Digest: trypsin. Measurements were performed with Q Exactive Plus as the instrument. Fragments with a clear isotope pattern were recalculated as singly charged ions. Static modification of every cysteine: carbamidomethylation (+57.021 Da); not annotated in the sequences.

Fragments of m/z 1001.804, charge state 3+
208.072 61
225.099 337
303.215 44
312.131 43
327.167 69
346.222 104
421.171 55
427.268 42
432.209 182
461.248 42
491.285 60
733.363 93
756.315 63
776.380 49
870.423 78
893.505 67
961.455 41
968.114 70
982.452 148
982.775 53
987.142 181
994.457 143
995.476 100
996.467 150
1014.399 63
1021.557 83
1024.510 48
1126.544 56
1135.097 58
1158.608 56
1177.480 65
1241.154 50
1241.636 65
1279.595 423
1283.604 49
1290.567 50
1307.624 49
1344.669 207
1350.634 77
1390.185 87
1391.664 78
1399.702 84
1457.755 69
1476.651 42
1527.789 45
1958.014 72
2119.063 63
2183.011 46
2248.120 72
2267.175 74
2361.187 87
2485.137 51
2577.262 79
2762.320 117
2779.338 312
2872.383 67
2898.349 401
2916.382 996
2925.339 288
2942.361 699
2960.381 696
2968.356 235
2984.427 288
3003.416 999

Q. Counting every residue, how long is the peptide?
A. Length: 27 residues.

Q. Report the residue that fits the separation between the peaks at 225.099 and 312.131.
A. The spacing comes out at 87.032. That corresponds to serine (S), residue mass 87.032.

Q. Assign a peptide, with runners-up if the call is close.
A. {"SHSDSELEEYLQQLGEHQTTSIGSSLK": "very likely, 90%"}

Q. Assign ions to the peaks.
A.
  3003.416 p
  2916.382 y26
  2898.349 y26-18
  225.099 b2
  2779.338 y25
  1344.669 y13
  2762.320 y25-17
  1390.185 y25^2+
  2361.187 y21
  1021.557 y10
  2577.262 y23
  2248.120 y20
  1457.755 y14
  893.505 y9
  1177.480 b10
  2119.063 y19
  756.315 b7
  1014.399 b9
  491.285 y5
  1158.608 y11
  1290.567 b11
  312.131 b3

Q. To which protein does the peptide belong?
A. 3'(2'),5'-bisphosphate nucleotidase CysQ (cysQ, A0A427KQH5), residues 157 to 183.

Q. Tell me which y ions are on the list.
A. y5, y9, y10, y11, y13, y14, y19, y20, y21, y23, y25 and y26.

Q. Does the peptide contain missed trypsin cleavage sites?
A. No, none.